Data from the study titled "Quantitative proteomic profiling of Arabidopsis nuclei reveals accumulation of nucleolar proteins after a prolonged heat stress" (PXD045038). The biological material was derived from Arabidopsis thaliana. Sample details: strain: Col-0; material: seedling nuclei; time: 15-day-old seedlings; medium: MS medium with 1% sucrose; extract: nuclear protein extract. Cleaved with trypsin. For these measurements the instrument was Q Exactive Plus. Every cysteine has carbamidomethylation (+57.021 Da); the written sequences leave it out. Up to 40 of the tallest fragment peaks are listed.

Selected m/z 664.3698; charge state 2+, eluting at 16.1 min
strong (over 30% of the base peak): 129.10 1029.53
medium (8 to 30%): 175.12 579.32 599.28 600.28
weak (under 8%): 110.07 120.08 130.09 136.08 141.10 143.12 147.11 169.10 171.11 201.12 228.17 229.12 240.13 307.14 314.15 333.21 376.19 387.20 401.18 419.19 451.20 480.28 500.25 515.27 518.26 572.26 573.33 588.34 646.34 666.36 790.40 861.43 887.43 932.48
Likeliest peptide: AVKPAASDVLGSGR
Probability: 99%
Mods: none | Chemical formula: C56H98N18O19 | Precursor mass error: -0.4 ppm | Share of listed intensity explained: 33% | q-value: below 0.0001 | Protein: Chlorophyll a-b binding protein, chloroplastic (LHB1B2, Q39141) | Position in protein: 17-30 | Neutral mass: 1326.725 Da | Order not shown by the fragments: A1-V2, S7-D8, V9-L10, G11-G13
Explained peaks: {"143.12": "a2", "171.11": "b2", "175.12": "y1", "240.13": "internal-PAA", "376.19": "y4", "387.20": "y8-NH3^2", "515.27": "y11^2", "579.32": "y12^2", "588.34": "y6", "790.40": "y8", "861.43": "y9", "932.48": "y10", "1029.53": "y11"}